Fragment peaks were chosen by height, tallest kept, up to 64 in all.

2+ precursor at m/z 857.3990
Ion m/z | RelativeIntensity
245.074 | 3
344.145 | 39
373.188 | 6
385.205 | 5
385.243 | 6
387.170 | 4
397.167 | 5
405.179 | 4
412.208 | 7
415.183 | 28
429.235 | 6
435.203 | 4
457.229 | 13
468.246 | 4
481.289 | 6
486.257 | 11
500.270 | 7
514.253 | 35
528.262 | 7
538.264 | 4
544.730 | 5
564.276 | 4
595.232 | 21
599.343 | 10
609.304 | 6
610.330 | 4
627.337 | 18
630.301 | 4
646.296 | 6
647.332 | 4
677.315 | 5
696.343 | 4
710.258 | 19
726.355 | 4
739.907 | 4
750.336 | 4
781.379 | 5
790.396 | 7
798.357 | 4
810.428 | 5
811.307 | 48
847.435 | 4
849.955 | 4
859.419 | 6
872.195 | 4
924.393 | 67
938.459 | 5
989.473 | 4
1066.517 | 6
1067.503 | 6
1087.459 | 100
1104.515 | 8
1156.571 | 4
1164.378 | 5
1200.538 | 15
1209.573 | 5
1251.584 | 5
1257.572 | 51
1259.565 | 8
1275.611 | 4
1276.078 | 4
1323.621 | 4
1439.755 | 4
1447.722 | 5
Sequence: VN[Deamidated]EIGIYLTDC[Carbamidomethyl]MER [confident]
Elemental formula: C72H116N18O26S2; Calculated mass: 1712.7750 Da; Share of listed intensity explained: 69%; Bond coverage: 10 of 13; Protein: Ectonucleoside triphosphate diphosphohydrolase 1 (ENTPD1, P49961); Residues: 98-111; Organism: Homo sapiens; Measured neutral mass: 1712.783 Da
Peak annotations:
435.20: y3 +MER
595.23: y4 +C[Carbamidomethyl]
710.26: y5 +D
811.31: y6 +T
924.39: y7 +L
1087.46: y8 +Y
1200.54: y9 +I
1257.57: y10 +G
750.34: y12²⁺ +EI
344.15: b3 +VN[Deamidated]E
457.23: b4 +I
514.25: b5 +G
627.34: b6 +I
790.40: b7 +Y
677.32: y11-NH3²⁺
429.24: a4
486.26: a5
599.34: a6
415.18: N[Deamidated]EIG internal

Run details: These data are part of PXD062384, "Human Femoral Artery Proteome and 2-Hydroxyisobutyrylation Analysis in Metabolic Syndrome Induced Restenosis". The sample was prepared from Homo sapiens. The digest was prepared with trypsin. For these measurements the instrument was timsTOF Pro. Fragments with a clear isotope pattern were recalculated as singly charged ions.